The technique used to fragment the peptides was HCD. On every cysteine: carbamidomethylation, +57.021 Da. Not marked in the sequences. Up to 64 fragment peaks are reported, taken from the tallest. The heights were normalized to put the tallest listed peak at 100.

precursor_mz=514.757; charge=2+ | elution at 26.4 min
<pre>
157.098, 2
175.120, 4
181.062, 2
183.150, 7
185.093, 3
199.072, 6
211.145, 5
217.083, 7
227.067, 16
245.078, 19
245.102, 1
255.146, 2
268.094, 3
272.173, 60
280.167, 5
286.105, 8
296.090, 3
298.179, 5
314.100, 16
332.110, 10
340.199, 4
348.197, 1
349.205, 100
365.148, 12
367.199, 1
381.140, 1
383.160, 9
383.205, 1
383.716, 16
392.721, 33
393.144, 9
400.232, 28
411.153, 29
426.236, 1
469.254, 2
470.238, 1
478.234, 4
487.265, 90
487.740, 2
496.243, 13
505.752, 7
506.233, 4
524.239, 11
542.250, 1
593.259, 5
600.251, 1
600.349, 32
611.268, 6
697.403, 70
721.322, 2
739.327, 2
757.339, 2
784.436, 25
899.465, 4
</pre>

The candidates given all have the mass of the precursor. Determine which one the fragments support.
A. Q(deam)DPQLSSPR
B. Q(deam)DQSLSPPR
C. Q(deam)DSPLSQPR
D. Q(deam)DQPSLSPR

C, Q(deam)DSPLSQPR.

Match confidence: firm, 99%
Peaks accounted for:
SP-CO internal: 157.098
y1: 175.120
PL-CO internal: 183.150
SP internal: 185.093
PL internal: 211.145
a2: 217.083
b2-H2O: 227.067
b2: 245.078
y2-NH3: 255.146
y2: 272.173
SPL-H2O internal: 280.167
SPL internal: 298.179
b3-H2O: 314.100
b3: 332.110
y6-H2O++: 340.199
y6++: 349.205
y3-NH3: 383.205
y7-H2O++: 383.716
y7++: 392.721
y3: 400.232
b4-H2O: 411.153
PLSQ internal: 426.236
y4-H2O: 469.254
y4-NH3: 470.238
y4: 487.265
p-H2O++: 505.752
b5-H2O: 524.239
b5: 542.250
y5: 600.349
b6-H2O: 611.268
y6: 697.403
b7-H2O: 739.327
b7: 757.339
y7: 784.436
y8: 899.465